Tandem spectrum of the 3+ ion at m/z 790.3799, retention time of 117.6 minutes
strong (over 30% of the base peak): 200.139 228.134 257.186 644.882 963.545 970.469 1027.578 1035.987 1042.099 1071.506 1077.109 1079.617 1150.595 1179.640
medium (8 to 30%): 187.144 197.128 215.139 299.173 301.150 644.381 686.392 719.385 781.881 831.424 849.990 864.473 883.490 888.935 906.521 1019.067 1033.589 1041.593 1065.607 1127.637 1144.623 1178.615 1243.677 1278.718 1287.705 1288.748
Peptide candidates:
- NIAMYDVSSTHPSIMISEAFR (prob. 0.90)
PTMs: none
Formula: C103H161N27O33S2
Mass error: -0.5 ppm
Explained intensity: 36%
Bond coverage: 7 of 20
Protein's organism: Enterocloster citroniae
Measured neutral mass: 2368.118 Da
Explained peaks: 200.139: a2; 228.134: b2; 299.173: b3; 781.881: y14 2+; 831.424: y15 2+; 888.935: y16 2+; 970.469: y17 2+; 1035.987: y18 2+; 1071.506: y19 2+; 1150.595: y10

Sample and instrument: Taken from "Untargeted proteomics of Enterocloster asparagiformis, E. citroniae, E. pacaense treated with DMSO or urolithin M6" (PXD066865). Sample details: material: cell lysate; treatment: vehicle (DMSO); time: 4 h. Proteolytic enzyme: trypsin. For these measurements the instrument was Orbitrap Fusion.